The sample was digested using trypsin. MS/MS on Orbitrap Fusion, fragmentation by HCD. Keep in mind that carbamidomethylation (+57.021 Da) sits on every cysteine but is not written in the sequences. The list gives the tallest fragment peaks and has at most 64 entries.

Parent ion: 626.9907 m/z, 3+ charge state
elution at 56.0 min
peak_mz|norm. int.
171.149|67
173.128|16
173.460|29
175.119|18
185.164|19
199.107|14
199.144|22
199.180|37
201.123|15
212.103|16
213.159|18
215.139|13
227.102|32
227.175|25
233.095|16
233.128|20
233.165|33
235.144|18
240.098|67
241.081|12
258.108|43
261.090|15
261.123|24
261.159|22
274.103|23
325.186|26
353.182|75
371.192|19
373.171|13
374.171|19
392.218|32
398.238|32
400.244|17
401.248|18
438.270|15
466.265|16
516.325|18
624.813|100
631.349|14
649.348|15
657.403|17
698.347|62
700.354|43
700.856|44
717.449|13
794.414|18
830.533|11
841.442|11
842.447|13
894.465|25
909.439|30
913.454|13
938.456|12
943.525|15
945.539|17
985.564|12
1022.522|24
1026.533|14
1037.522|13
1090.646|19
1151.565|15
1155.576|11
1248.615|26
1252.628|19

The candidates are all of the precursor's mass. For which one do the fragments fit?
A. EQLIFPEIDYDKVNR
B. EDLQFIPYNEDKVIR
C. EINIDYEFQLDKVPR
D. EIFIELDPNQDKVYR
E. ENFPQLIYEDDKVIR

The peptide is EQLIFPEIDYDKVNR (A). Matching the b and y ions to the spectrum gives 12 for A, 1 for B, 1 for C, 1 for D and 3 for E.

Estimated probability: 0.99
Peak labels:
  175.119 y_1
  240.098 b_2-H2O
  241.081 b_2-NH3
  258.108 b_2
  353.182 b_3-H2O
  371.192 b_3
  374.171 internal FPE
  466.265 b_4-H2O
  516.325 y_4
  624.813 y_10++
  631.349 b_5
  698.347 y_11++
  794.414 y_6
  909.439 y_7
  1022.522 y_8
  1151.565 y_9
  1248.615 b_10